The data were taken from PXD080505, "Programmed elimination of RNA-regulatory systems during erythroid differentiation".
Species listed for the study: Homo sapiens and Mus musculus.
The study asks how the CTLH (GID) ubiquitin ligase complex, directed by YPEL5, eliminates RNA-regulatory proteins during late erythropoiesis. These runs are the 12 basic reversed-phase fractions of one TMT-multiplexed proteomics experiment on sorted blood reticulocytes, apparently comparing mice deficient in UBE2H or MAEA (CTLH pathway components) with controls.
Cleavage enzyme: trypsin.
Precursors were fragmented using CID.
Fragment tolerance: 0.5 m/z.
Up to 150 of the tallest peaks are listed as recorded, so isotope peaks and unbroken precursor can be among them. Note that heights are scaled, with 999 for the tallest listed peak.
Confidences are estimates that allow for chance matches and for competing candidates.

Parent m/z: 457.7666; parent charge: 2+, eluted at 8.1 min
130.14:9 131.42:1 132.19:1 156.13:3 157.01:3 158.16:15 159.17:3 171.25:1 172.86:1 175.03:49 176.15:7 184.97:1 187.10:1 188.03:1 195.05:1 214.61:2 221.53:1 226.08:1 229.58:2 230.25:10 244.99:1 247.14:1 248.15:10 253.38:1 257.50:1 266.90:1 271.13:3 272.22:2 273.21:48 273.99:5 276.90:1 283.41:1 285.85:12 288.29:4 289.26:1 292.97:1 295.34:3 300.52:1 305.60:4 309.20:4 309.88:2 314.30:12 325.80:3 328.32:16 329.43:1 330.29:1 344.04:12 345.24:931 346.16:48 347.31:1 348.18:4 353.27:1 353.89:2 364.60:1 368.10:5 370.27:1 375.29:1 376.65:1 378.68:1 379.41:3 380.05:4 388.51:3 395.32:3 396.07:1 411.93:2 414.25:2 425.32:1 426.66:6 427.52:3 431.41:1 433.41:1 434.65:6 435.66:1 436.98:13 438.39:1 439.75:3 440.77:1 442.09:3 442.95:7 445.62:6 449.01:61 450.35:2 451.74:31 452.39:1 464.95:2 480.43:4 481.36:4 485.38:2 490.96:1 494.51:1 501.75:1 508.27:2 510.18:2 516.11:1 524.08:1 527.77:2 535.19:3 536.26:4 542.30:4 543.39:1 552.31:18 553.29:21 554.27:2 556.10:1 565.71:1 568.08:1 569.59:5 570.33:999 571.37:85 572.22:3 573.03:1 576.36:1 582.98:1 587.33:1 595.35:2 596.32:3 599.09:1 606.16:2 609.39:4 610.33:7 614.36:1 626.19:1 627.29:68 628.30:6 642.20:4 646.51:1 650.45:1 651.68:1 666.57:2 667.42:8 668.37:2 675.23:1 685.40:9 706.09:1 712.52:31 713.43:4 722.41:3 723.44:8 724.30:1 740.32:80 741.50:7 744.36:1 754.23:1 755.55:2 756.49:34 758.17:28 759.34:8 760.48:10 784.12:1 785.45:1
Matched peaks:
175.03,y_1
345.24,y_3
570.33,y_6
627.29,b_5
740.32,b_6
712.52,a_6
571.37,y_6 isotope
628.30,b_5 isotope
741.50,b_6 isotope
First choice: (+229.16)-DGPAGLR, low / (+229.16)-DGPAGIR, low
The I/L forms fit the peaks equally well.
Neutral mass: 913.519 Da